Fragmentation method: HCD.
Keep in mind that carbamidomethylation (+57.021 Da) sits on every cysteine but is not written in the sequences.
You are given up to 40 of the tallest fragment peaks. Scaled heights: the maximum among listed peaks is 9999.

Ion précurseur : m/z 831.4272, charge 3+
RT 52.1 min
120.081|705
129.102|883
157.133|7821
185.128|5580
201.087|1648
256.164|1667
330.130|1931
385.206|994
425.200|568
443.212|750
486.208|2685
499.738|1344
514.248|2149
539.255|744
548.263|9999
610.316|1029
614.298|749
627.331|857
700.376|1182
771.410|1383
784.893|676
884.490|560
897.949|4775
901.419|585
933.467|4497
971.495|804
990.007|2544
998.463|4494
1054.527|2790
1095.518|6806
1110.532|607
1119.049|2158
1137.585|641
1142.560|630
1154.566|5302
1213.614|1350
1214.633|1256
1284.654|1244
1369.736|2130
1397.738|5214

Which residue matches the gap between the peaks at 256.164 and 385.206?
The gap is 129.042, which matches glutamate (E), residue mass 129.043.

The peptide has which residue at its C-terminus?
W, tryptophan.

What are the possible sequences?
1. AIAEELAPERGFLPPASEKHGSW | near certain, 99%

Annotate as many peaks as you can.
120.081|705 imm F
129.102|883 unknown
157.133|7821 a2
185.128|5580 b2
201.087|1648 internal AE
256.164|1667 b3
330.130|1931 internal AEE
385.206|994 b4
425.200|568 unknown
443.212|750 internal IAEE
486.208|2685 y4
499.738|1344 y9 2+
514.248|2149 b5
539.255|744 y10-H2O 2+
548.263|9999 y10 2+
610.316|1029 internal PPASEK
614.298|749 y5
627.331|857 b6
700.376|1182 internal PERGFL
771.410|1383 unknown
784.893|676 y14 2+
884.490|560 unknown
897.949|4775 y16 2+
901.419|585 y8
933.467|4497 y17 2+
971.495|804 unknown
990.007|2544 y18 2+
998.463|4494 y9
1054.527|2790 y19 2+
1095.518|6806 y10
1110.532|607 y20-NH3 2+
1119.049|2158 y20 2+
1137.585|641 b11
1142.560|630 unknown
1154.566|5302 y21 2+
1213.614|1350 unknown
1214.633|1256 unknown
1284.654|1244 b12
1369.736|2130 a13
1397.738|5214 b13

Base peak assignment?
mz=548.263; ion=y10 2+; description=the last 10 residues (PPASEKHGSW), charge 2+